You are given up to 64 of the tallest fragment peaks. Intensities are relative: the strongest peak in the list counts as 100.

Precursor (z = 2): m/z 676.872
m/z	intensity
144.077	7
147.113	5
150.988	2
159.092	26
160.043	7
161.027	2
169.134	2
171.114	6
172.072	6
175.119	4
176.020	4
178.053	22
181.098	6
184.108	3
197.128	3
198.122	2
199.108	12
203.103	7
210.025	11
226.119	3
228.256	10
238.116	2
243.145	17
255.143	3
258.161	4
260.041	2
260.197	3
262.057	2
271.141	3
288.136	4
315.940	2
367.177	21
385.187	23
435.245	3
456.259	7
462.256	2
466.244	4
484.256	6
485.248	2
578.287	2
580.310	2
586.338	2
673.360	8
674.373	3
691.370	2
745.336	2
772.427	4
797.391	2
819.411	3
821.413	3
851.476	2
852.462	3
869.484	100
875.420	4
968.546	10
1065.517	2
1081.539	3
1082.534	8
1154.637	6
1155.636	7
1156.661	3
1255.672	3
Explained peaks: 175.12 [y1 +R] | 586.34 [y6] | 673.36 [y7 +S] | 772.43 [y8 +V] | 869.48 [y9 +P] | 435.25 [y9(2+)] | 968.55 [y10 +V] | 1154.64 [y11 +W] | 1255.67 [y12 +T] | 199.11 [b2 +PT] | 385.19 [b3 +W] | 484.26 [b4 +V] | 255.14 [y2-NH3] | 851.48 [y9-H2O] | 852.46 [y9-NH3] | 181.10 [b2-H2O] | 367.18 [b3-H2O] | 466.24 [b4-H2O] | 171.11 [a2] | 456.26 [a4] | 169.13 [internal-VP-CO] | 197.13 [internal-VP] | 288.14 [internal-TW] | 159.09 [immonium W] | 1155.64 [y11 M+1]
Possible identities:
* PTWVPVSGGSIPR (prob. 99%)
Modifications: none
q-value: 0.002

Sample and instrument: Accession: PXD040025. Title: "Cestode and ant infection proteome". The sample was sourced from Temnothorax nylanderi. Proteins were cut into peptides with trypsin. The fragmentation method was HCD, and the measurements were made on Q Exactive HF.